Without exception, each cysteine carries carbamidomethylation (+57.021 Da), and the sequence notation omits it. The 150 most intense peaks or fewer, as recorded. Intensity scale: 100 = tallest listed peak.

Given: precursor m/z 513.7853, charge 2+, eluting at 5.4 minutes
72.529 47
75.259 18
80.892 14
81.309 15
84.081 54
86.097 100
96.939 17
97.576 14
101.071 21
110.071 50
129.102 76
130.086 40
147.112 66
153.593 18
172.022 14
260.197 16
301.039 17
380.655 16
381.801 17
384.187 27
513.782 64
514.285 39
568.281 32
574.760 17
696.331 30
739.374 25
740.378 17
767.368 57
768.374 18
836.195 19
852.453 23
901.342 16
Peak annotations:
y1 +K: 147.112
y2 +L: 260.197
b5: 568.281
b6 +Q: 696.331
b7 +A: 767.368
b7 2+: 384.187
y1-H2O: 129.102
y1-NH3: 130.086
y8-H2O: 852.453
a7: 739.374
p 2+: 513.782
imm. K-NH3: 84.081
imm. L/I: 86.097
imm. Q: 101.071
p 2+ isotope: 514.285
a7 isotope: 740.378
b7 isotope: 768.374
Proposed peptide: RNAPEQALK
Posterior probability: 0.95
Could also be: -
Calculated monoisotopic mass: 1025.5618 Da
Precursor mass error: -5.6 ppm
Intensity explained: 70%
Cleavages seen: 4 of 8
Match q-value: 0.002
Protein match: Uncharacterized protein (NITMOv2_1184, A0A0K2G9I3)
Protein positions: 32-40
Species: Nitrospira moscoviensis

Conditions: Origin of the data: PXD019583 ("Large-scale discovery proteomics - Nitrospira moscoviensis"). The sample was taken from Nitrospira moscoviensis. Experimental condition: run type: fraction series; strain: M-1; genome: NZ_CP011801.1; material: cells; medium: NOB mineral salts medium with nitrite; setting: membrane bioreactor, steady state; extract: soluble protein fraction, high pH reversed-phase fractionated; fraction: high pH fraction 8. Cleavage enzyme: trypsin. Acquisition was done on Q Exactive.